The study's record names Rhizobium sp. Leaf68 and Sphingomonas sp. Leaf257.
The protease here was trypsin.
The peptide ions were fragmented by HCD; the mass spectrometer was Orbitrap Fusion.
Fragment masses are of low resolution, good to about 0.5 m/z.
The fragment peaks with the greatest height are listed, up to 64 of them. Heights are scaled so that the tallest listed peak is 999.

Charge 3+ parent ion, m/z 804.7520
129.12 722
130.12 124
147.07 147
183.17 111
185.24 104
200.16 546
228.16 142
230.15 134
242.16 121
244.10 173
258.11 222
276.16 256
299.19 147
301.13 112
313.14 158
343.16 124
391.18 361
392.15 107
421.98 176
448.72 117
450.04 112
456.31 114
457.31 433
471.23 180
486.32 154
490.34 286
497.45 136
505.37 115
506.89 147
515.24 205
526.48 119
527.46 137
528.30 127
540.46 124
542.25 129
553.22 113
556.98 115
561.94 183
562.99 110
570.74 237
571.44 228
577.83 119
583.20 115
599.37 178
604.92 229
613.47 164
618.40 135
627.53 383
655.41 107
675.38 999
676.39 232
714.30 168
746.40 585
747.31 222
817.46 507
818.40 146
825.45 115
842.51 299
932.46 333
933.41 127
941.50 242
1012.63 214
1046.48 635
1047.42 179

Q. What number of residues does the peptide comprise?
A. 24 residues in total.

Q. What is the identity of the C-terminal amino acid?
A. Lysine, symbol K.

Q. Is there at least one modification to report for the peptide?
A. Negative.

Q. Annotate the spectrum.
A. 129.12: y1-H2O, 147.07: y1, 183.17: b2-NH3, 200.16: b2, 276.16: y2, 391.18: y3, 392.15: y3 M+1, 421.98: b9++, 486.32: b6, 490.34: y4, 506.89: b11++, 561.94: b12-H2O++, 570.74: b12++, 599.37: b7, 618.40: y5 or b13-H2O++, 627.53: b13++, 675.38: y6, 676.39: y6 M+1, 746.40: y7, 747.31: y7 M+1, 817.46: y8, 818.40: y8 M+1, 842.51: b9, 932.46: y9, 933.41: y9 M+1, 941.50: b10, 1012.63: b11, 1046.48: y10, 1047.42: y10 M+1

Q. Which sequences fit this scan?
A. AKAGSALDQVAQLLNDAAGQVDEK - 99%